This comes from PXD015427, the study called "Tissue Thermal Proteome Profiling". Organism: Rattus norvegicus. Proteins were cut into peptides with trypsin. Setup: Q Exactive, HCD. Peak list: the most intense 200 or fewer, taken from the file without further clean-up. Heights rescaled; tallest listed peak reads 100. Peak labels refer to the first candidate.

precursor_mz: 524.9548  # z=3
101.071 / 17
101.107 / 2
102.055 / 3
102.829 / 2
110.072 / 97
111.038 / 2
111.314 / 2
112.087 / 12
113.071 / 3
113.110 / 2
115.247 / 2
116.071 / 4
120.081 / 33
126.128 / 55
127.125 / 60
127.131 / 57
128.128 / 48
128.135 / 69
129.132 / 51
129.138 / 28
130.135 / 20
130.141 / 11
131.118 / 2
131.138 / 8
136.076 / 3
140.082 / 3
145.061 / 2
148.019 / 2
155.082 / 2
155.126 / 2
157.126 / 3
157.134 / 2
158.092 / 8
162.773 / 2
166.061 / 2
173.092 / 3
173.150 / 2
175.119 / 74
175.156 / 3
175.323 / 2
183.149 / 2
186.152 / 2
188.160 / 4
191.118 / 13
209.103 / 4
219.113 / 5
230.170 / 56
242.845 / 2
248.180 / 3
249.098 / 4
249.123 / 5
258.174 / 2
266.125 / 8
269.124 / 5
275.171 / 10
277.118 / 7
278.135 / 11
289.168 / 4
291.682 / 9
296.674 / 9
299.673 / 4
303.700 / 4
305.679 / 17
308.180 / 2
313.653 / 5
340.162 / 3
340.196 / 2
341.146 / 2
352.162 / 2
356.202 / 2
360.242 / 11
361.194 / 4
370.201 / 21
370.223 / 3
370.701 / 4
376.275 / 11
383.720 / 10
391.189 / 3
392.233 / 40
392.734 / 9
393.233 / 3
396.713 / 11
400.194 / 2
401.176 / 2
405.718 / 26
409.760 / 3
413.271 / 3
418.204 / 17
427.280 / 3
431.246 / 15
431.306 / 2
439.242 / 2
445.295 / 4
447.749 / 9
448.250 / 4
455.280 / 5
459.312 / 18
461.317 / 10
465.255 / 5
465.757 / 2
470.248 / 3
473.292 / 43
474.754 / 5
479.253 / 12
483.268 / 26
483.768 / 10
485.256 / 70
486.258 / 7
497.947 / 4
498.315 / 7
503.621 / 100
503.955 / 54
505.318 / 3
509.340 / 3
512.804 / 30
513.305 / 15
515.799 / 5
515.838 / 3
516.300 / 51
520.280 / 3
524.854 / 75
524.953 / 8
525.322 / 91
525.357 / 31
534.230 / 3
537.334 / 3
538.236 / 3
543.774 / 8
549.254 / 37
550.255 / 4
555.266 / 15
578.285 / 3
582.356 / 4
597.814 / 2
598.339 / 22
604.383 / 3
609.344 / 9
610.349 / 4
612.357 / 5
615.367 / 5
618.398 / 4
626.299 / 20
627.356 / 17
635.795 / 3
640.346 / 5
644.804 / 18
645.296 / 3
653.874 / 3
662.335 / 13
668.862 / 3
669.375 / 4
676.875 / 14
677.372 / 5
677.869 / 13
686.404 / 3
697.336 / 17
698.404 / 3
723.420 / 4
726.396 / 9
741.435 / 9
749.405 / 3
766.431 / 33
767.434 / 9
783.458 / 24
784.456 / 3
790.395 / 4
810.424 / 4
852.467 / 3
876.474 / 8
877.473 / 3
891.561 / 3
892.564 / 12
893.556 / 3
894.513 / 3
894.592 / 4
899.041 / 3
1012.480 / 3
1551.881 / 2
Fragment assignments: 101.07 Imm-Q | 112.09 Imm-R-NH3 | 126.13 reporter ion | 127.13 reporter ion | 127.13 reporter ion | 128.13 reporter ion | 128.14 reporter ion | 129.13 reporter ion | 129.14 reporter ion | 130.14 reporter ion | 130.14 reporter ion | 131.14 reporter ion | 158.09 y1-NH3 | 175.12 y1 | 230.17 cleaved tag | 258.17 y4²⁺ | 269.12 internal PGN | 340.16 internal PGNA | 383.72 y7-NH3²⁺ | 392.23 y7²⁺ | 392.73 y7²⁺ M+1 | 393.23 y7²⁺ M+2 | 427.28 y3-NH3 | 447.75 y8-NH3²⁺ | 448.25 y8-NH3²⁺ M+1 | 485.26 b3-CH4SO | 486.26 b3-CH4SO M+1 | 498.32 y4-NH3 | 503.62 p-CH4SO³⁺ | 503.96 p-CH4SO³⁺ M+1 | 512.80 y9²⁺ | 513.31 y9²⁺ M+1 | 524.95 p³⁺ | 549.25 b3 | 550.26 b3 M+1 | 598.34 b4-CH4SO | 609.34 internal PGNALR | 610.35 internal PGNALR M+1 | 612.36 y5-NH3 | 662.34 b4 | 669.38 y6-NH3 | 686.40 y6 | 726.40 b5-CH4SO | 766.43 y7-NH3 | 767.43 y7-NH3 M+1 | 783.46 y7 | 784.46 y7 M+1 | 790.40 b5
Proposed peptide: (tmt)-GM(ox)DLQPGNALRR
Match confidence: 0.90
Alternative assignments: n/a
Modifications: a TMT 6/10/11-plex tag on the N-terminus and oxidation on M2
Molecular formula: C62[13C]4H114N21[15N]O20S
Theoretical neutral mass: 1571.8405 Da
Precursor mass error: +1.3 ppm
Matched intensity: 50%
Backbone bonds with an ion: 6 of 11
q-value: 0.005
Taxon: Rattus norvegicus